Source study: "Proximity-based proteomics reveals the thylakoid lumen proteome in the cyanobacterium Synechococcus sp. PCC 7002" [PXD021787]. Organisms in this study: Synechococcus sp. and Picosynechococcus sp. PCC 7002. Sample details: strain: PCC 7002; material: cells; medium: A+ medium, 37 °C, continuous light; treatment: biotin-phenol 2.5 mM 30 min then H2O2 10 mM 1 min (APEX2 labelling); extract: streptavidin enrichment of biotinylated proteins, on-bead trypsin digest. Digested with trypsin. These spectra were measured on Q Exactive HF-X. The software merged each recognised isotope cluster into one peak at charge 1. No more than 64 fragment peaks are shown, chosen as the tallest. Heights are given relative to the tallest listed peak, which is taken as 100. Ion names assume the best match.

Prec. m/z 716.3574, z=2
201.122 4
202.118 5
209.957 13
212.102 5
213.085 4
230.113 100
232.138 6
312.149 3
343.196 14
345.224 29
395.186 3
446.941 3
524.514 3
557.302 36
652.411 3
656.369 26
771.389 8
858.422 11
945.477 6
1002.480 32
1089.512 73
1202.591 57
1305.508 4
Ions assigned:
m/z 232.14: y2
m/z 345.22: y3
m/z 557.30: y5
m/z 656.37: y6
m/z 771.39: y7
m/z 858.42: y8
m/z 1002.48: y10
m/z 1089.51: y11
m/z 1202.59: y12
m/z 230.11: b2
m/z 343.20: b3
m/z 212.10: b2-18
m/z 213.09: b2-17
m/z 202.12: a2
m/z 201.12: internal LS
Best candidate: TQLSGSSDVPDLGR
Confidence: 0.99
Mods: none; Elemental formula: C58H98N18O24; Theoretical neutral mass: 1430.7001 Da; Precursor mass error: +0.1 ppm; Bond coverage: 9 of 13; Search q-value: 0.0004; From protein: Cytochrome b6-f complex iron-sulfur subunit (petC, P26292); Location: 2-15; Precursor neutral mass: 1430.700 Da; Stretches of unproven order: T1-Q2, G5-S6, P10-D11, G13-R14